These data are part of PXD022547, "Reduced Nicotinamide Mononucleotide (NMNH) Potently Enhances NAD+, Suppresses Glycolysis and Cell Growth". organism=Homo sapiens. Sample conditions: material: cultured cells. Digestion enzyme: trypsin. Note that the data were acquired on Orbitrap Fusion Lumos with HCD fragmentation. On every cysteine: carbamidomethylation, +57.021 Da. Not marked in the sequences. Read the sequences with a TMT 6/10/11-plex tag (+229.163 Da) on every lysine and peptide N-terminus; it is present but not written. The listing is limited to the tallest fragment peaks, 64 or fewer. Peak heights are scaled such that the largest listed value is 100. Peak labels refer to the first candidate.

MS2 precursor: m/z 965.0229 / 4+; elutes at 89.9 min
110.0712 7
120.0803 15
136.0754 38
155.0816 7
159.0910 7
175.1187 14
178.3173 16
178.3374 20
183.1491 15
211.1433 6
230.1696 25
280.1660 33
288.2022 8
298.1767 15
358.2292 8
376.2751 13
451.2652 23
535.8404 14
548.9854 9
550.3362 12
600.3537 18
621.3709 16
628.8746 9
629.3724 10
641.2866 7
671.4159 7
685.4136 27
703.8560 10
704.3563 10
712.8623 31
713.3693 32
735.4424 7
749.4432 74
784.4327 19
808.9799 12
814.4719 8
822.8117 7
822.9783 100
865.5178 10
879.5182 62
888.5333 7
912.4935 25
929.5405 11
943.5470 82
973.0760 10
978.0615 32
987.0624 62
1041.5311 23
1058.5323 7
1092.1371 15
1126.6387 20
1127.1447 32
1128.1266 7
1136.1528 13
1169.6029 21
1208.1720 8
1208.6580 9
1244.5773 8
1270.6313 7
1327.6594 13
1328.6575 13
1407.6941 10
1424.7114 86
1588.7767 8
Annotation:
175.1187 y1 +R
288.2022 y2 +L
451.2652 y3 +Y
550.3362 y4 +V
621.3709 y5 +A
784.4327 y6 +Y
912.4935 y7 +Q
1041.5311 y8 +E
1169.6029 y9 +Q
1270.6313 y10 +T
1327.6594 y11 +G
1424.7114 y12 +P
712.8623 y12 2+
358.2292 b1 +Q
535.8404 b5 2+
600.3537 b6 2+ +E
628.8746 b7 2+ +G
685.4136 b8 2+ +L
749.4432 b9 2+ +Q
822.9783 b10 2+ +F
879.5182 b11 2+ +I
943.5470 b12 2+ +Q
987.0624 b13 2+ +S
1092.1371 b15 2+ +PL
1407.6941 y12-NH3
703.8560 y12-H2O 2+
704.3563 y12-NH3 2+
814.4719 b10-NH3 2+
978.0615 b13-H2O 2+
1126.6387 b16-H2O 2+
1127.1447 b16-NH3 2+
1208.1720 b17-H2O 2+
1208.6580 b17-NH3 2+
155.0816 int PG
183.1491 int PL-CO
211.1433 int PL
280.1660 int SPL-H2O
298.1767 int SPL
641.2866 int PGTQEQ
120.0803 immonium F
136.0754 immonium Y
230.1696 cleaved tag
629.3724 b7 2+ M+1
713.3693 y12 2+ M+1
1328.6575 y11 M+1
What it could be:
* QQNIKEGLQFIQSPLSYPGTQEQYAVYLR: confident, 99%
Modified residues: only the fixed ones; Formula: C170[13C]8H276N42[15N]2O51; Explained intensity: 86%; From protein: Zinc finger CCCH domain-containing protein 7A (ZC3H7A, Q8IWR0); Precursor neutral mass: 3856.062 Da; Residues the ladder does not order: Q2-K5, P14-L15, S16-Y17